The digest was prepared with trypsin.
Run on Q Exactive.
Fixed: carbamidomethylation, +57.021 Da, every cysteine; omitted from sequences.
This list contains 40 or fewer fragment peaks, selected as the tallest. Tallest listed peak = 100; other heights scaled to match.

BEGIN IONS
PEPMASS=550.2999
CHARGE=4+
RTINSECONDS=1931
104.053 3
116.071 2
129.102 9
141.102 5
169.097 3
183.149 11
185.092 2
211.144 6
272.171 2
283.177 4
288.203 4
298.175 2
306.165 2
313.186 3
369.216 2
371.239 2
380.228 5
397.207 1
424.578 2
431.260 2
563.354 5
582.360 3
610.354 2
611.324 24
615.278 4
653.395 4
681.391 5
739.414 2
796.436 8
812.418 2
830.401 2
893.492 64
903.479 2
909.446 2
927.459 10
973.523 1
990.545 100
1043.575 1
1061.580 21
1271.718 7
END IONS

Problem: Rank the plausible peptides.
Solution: PSKPTVAMDPIAPPGKPQNPR
Estimated probability: 99%

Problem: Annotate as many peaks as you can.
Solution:
y2 +PR: 272.17
y5 +PQN: 611.32
y5^2: 306.17
y6 +K: 739.41
y7 +G: 796.44
y8 +P: 893.49
y9 +P: 990.55
y10 +A: 1061.58
y12 +PI: 1271.72
y12^3: 424.58
b2 +PS: 185.09
b3 +K: 313.19
b6 +PTV: 610.35
b7 +A: 681.39
b9 +MD: 927.46
y9-17: 973.52
b9-18: 909.45
a6: 582.36
a7: 653.40
internal AP-28: 141.10
internal AP: 169.10
internal PI-28: 183.15
internal PI: 211.14
internal PGK: 283.18
internal PTV: 298.18
internal PPGK: 380.23
internal DPIA: 397.21
internal PTVAMD: 615.28
imm M: 104.05

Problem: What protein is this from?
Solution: Titin (Ttn, A2ASS6), residues 31809 to 31829.

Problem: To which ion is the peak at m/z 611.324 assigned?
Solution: The peak at m/z 611.324 is assigned to y5, which represents the last 5 residues (PQNPR), charge 1+.